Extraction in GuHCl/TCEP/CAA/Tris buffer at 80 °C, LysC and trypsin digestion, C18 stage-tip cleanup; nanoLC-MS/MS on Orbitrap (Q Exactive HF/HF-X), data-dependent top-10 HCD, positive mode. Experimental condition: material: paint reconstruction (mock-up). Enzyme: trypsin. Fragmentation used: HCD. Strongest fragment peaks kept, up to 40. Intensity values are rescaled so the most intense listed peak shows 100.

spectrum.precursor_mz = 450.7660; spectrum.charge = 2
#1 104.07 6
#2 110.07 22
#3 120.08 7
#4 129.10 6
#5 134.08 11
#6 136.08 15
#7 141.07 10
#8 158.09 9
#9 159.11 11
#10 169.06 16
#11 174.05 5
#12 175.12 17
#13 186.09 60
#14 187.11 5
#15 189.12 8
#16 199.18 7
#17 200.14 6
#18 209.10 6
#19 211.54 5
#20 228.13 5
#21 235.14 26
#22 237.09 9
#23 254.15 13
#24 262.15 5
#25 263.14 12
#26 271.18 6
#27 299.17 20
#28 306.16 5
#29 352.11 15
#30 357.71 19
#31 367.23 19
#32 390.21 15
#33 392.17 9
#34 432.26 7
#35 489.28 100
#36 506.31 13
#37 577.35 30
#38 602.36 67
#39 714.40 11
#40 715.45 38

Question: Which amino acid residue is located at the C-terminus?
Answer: Residue: arginine (R).

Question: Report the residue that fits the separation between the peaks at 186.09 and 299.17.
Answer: The gap is 113.08, which matches leucine or isoleucine (L/I), residue mass 113.08.

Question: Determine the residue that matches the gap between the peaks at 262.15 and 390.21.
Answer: The distance between the peaks is 128.06, which fits the residue mass of glutamine (Q), 128.06.

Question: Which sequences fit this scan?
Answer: ANLIVQSR, very high, 99%

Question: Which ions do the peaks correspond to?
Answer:
175.12,y1
262.15,y2
390.21,y3
489.28,y4
602.36,y5
715.45,y6
186.09,b2
299.17,b3
169.06,b2-NH3
158.09,a2
271.18,a3
200.14,NL-CO internal
228.13,NL internal

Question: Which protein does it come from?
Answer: Albumin (ALB, P19121, Gallus gallus), residues 601 to 608.

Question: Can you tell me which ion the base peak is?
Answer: That peak, m/z 489.28, is y4: the last 4 residues (VQSR), charge 1+.

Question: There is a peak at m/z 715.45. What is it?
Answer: m/z 715.45 is due to y6, that is, the last 6 residues (LIVQSR), charge 1+.

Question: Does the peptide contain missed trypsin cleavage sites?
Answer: There are none.